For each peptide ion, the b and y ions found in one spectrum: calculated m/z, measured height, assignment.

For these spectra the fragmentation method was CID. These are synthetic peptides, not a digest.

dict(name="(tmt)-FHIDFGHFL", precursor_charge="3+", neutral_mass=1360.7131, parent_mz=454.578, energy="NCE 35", mass=[257.65, 279.17, 314.19, 368.18, 371.71, 377.24, 416.23, 424.72, 445.24, 473.25, 514.30, 542.28, 615.82, 620.32, 627.38, 735.35, 742.41, 848.43, 889.48, 946.50], rel=[13, 22, 14, 2, 41, 5, 6, 9, 3, 9, 70, 100, 14, 23, 2, 32, 6, 4, 2, 9], annotation=["b2(2+)", "y2", "b3(2+)", "y6(2+)", "b4(2+)", "b1", "y3", "y7(2+)", "b5(2+)", "y4", "b2", "b7(2+)", "b8(2+)", "y5", "b3", "y6", "b4", "y7", "b5", "b6"])

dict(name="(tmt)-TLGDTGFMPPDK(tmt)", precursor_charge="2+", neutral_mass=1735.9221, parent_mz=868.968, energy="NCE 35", mass=[331.22, 376.28, 444.30, 491.30, 501.32, 561.30, 588.36, 616.35, 618.81, 685.41, 703.86, 717.40, 774.42, 816.45, 921.49, 963.52, 1020.54, 1052.53, 1121.59, 1149.58, 1236.61, 1293.63, 1361.66, 1406.72], rel=[5, 53, 6, 5, 3, 2, 7, 57, 2, 100, 4, 7, 8, 20, 27, 4, 8, 72, 32, 3, 2, 7, 33, 4], annotation=["b1", "y1", "b2", "y2", "b3", "y8(2+)", "y3", "b4", "y9(2+)", "y4", "y11(2+)", "b5", "b6", "y5", "b7", "y6", "y7", "b8", "y8", "b9", "y9", "y10", "b11", "y11"])

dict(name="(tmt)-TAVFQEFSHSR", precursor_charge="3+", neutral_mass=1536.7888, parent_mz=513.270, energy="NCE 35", mass=[175.12, 200.11, 243.62, 262.15, 317.16, 381.68, 399.21, 402.26, 445.71, 486.24, 501.32, 633.31, 638.83, 648.39, 682.35, 762.35, 776.45, 890.41, 905.49, 1052.56, 1139.59], rel=[2, 4, 3, 9, 13, 6, 15, 7, 5, 37, 100, 44, 6, 37, 5, 35, 12, 6, 16, 1, 1], annotation=["y1", "y3(2+)", "y4(2+)", "y2", "y5(2+)", "y6(2+)", "y3", "b2", "y7(2+)", "y4", "b3", "y5", "b9(2+)", "b4", "b10(2+)", "y6", "b5", "y7", "b6", "b7", "b8"])

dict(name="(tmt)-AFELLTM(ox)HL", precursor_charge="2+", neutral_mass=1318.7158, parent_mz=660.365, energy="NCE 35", mass=[269.16, 301.21, 416.20, 448.28, 517.24, 577.32, 594.82, 630.33, 690.40, 743.41, 803.49, 872.45, 904.53, 1019.52, 1051.57], rel=[30, 3, 12, 3, 29, 21, 100, 13, 19, 11, 46, 2, 35, 4, 57], annotation=["y2", "b1", "y3", "b2", "y4", "b3", "b8(2+)", "y5", "b4", "y6", "b5", "y7", "b6", "y8", "b7"])

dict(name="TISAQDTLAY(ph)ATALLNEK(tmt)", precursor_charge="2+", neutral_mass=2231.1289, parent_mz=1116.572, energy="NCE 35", mass=[373.21, 376.28, 501.27, 505.32, 616.29, 619.36, 666.34, 717.34, 732.45, 758.40, 808.93, 830.43, 845.53, 866.44, 901.46, 916.57, 930.47, 965.99, 1009.51, 1017.61, 1066.05, 1088.65, 1144.49, 1215.53, 1316.58, 1331.68, 1387.61, 1402.72, 1500.70, 1515.80, 1613.78, 1616.85, 1727.83, 1731.88, 1856.87, 1859.94, 1930.97], rel=[1, 22, 3, 7, 5, 23, 4, 6, 29, 9, 5, 18, 36, 23, 14, 31, 65, 12, 35, 20, 29, 100, 7, 9, 21, 8, 11, 16, 9, 8, 7, 5, 2, 2, 12, 1, 1], annotation=["b4", "y1", "b5", "y2", "b6", "y3", "y9(2+)", "b7", "y4", "y11(2+)", "y12(2+)", "b8", "y5", "y13(2+)", "b9", "y6", "y14(2+)", "y15(2+)", "y16(2+)", "y7", "y17(2+)", "y8", "b10", "b11", "b12", "y9", "b13", "y10", "b14", "y11", "b15", "y12", "b16", "y13", "b17", "y14", "y15"])